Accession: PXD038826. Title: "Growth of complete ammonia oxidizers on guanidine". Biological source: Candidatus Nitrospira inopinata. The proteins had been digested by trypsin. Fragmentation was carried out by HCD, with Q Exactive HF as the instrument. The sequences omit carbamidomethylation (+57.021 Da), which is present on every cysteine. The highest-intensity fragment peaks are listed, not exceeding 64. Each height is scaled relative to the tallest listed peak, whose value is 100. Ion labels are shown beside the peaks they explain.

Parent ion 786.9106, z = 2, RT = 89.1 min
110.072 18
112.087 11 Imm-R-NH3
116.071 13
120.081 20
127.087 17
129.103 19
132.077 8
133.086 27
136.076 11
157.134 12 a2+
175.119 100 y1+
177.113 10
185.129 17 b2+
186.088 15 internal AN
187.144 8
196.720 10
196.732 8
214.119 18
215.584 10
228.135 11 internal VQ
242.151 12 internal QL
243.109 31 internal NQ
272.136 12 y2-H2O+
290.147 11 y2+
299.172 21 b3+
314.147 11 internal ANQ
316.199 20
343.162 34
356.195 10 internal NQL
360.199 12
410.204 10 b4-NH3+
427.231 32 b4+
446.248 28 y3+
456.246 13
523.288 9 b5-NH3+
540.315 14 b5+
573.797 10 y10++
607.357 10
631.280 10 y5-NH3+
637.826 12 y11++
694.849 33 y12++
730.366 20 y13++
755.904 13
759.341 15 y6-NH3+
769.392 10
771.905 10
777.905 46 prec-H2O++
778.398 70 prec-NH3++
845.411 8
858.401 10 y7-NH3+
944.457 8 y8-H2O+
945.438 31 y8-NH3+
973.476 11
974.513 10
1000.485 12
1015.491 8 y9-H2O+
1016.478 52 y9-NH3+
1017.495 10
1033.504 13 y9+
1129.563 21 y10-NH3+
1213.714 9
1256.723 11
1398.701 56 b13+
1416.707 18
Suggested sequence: LANQLASVQSDRDR
Reliability: 99%
Modified residues: none
Chemical formula: C63H109N23O24
Calculated monoisotopic mass: 1571.8016 Da
Intensity explained: 66%
Bond coverage: 8 of 13
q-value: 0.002
Source protein: Putative Outer membrane protein, OmpA/MotB family (NITINOP_3176, A0A0S4L0I5)
Protein positions: 113-126
Protein's organism: Candidatus Nitrospira
Precursor neutral mass: 1571.807 Da
Order not shown by the fragments: A6-D11